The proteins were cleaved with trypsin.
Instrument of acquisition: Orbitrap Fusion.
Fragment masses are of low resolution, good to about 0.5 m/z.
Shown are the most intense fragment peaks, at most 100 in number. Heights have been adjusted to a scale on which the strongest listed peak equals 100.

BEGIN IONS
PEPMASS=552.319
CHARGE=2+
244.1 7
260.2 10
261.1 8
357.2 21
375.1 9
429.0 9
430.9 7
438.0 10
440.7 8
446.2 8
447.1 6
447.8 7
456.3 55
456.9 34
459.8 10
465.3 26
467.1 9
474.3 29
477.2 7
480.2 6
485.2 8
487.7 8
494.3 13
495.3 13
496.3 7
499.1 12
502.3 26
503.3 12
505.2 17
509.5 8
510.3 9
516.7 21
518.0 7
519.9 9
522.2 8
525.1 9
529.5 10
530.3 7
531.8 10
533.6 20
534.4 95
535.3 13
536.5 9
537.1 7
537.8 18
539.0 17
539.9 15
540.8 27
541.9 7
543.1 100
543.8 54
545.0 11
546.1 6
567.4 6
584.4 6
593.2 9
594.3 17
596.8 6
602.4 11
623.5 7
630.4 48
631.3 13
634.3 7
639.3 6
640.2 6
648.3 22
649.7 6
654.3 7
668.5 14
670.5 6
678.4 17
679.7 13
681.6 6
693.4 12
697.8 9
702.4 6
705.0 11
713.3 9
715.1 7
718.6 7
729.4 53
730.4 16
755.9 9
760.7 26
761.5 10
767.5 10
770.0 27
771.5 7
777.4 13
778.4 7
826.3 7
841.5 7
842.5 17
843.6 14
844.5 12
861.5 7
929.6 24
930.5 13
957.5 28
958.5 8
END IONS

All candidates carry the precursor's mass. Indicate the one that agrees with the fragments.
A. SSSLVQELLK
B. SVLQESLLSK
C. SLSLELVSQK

A: SSSLVQELLK. The b and y ion matches total 12 for A, 1 for B and 2 for C.

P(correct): 99%
Annotation: y2 (260.2), y4 (502.3), y5 (630.4), y6 (729.4), y7 (842.5), y8 (929.6), y8²⁺ (465.3), b4 (375.1), b5 (474.3), b9 (957.5), y4-NH3 (485.2), b3-H2O (244.1), b4-H2O (357.2), b5-H2O (456.3), b8-H2O (826.3), a5 (446.2), prec-H2O²⁺ (543.1), y5 isotope (631.3), y6 isotope (730.4), y8 isotope (930.5), b9 isotope (958.5)